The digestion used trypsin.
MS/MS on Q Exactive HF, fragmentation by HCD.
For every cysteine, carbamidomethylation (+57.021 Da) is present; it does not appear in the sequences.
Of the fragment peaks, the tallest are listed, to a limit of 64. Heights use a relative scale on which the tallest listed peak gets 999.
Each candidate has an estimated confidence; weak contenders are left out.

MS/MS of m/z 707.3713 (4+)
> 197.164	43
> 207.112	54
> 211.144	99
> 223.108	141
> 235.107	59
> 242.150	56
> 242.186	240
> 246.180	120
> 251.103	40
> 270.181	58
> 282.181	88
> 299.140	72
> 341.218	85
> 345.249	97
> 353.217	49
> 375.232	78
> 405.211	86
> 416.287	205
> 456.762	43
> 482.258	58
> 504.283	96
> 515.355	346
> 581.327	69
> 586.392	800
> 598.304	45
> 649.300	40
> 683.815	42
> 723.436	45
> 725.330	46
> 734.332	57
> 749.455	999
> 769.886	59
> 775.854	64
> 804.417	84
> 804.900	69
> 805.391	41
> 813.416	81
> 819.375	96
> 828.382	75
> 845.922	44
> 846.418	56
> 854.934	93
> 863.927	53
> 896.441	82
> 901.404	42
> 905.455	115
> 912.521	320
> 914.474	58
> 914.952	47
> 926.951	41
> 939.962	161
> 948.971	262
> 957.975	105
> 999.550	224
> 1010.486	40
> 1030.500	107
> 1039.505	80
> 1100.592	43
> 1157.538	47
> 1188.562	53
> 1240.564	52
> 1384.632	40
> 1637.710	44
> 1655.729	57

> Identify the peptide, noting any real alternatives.
LKPIAAEVYEHTEGSTTSYYAVAVVK
P(correct): 0.99

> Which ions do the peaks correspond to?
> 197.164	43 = unknown
> 207.112	54 = YA-CO internal
> 211.144	99 = PI internal
> 223.108	141 = SY-CO internal
> 235.107	59 = YA internal
> 242.150	56 = AVA internal
> 242.186	240 = b2
> 246.180	120 = y2
> 251.103	40 = SY internal
> 270.181	58 = VAV internal
> 282.181	88 = PIA internal
> 299.140	72 = unknown
> 341.218	85 = AVAV internal
> 345.249	97 = y3
> 353.217	49 = b7-H2O 2+
> 375.232	78 = y7 2+
> 405.211	86 = YAVA internal
> 416.287	205 = y4
> 456.762	43 = y8 2+
> 482.258	58 = PIAAE internal
> 504.283	96 = unknown
> 515.355	346 = y5
> 581.327	69 = PIAAEV internal
> 586.392	800 = y6
> 598.304	45 = unknown
> 649.300	40 = unknown
> 683.815	42 = unknown
> 723.436	45 = b7
> 725.330	46 = unknown
> 734.332	57 = unknown
> 749.455	999 = y7
> 769.886	59 = b14 2+
> 775.854	64 = unknown
> 804.417	84 = b15-H2O 2+
> 804.900	69 = b15-NH3 2+
> 805.391	41 = unknown
> 813.416	81 = b15 2+
> 819.375	96 = unknown
> 828.382	75 = unknown
> 845.922	44 = unknown
> 846.418	56 = unknown
> 854.934	93 = b16-H2O 2+
> 863.927	53 = b16 2+
> 896.441	82 = unknown
> 901.404	42 = unknown
> 905.455	115 = b17-H2O 2+
> 912.521	320 = y8
> 914.474	58 = unknown
> 914.952	47 = unknown
> 926.951	41 = unknown
> 939.962	161 = unknown
> 948.971	262 = b18-H2O 2+
> 957.975	105 = b18 2+
> 999.550	224 = y9
> 1010.486	40 = unknown
> 1030.500	107 = b19-H2O 2+
> 1039.505	80 = b19 2+
> 1100.592	43 = y10
> 1157.538	47 = unknown
> 1188.562	53 = unknown
> 1240.564	52 = unknown
> 1384.632	40 = unknown
> 1637.710	44 = unknown
> 1655.729	57 = unknown

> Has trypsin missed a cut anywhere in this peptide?
There are none.

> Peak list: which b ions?
b2, b7, b14, b15, b16, b18 and b19.

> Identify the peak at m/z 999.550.
mz=999.550; ion=y9; description=the last 9 residues (SYYAVAVVK), charge 1+